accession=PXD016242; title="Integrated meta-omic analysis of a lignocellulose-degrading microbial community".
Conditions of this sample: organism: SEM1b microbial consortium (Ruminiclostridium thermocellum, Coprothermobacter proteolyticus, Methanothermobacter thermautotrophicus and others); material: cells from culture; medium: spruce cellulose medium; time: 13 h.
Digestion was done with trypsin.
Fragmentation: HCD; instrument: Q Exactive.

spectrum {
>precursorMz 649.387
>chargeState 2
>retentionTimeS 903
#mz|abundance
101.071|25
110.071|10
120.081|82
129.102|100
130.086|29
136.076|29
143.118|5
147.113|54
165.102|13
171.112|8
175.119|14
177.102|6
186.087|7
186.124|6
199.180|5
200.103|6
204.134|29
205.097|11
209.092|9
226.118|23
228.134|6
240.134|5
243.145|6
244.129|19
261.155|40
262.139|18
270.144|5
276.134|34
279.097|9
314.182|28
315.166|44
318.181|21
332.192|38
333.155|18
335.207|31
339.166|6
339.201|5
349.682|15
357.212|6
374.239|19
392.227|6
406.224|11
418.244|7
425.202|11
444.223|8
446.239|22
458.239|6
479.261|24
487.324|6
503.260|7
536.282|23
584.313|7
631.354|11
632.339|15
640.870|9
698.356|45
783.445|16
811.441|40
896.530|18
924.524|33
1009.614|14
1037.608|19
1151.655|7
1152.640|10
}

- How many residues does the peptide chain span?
  Number of residues: 11.

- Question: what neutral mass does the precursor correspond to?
  1296.759 Da, where the mass equals 2 times (m/z − 1.00728).

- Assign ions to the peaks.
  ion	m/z
y1	147.113
y2	261.155
y3	374.239
y4	487.324
b5	584.313
b6	698.356
b6++	349.682
b7	811.441
b7++	406.224
b8	924.524
b9	1037.608
b10	1151.655
y1-H2O	129.102
y1-NH3	130.086
y2-H2O	243.145
y2-NH3	244.129
y3-NH3	357.212
a7	783.445
a8	896.530
a9	1009.614
prec-NH3++	640.870

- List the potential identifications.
  RLEANNIILNK
Conf.: 99%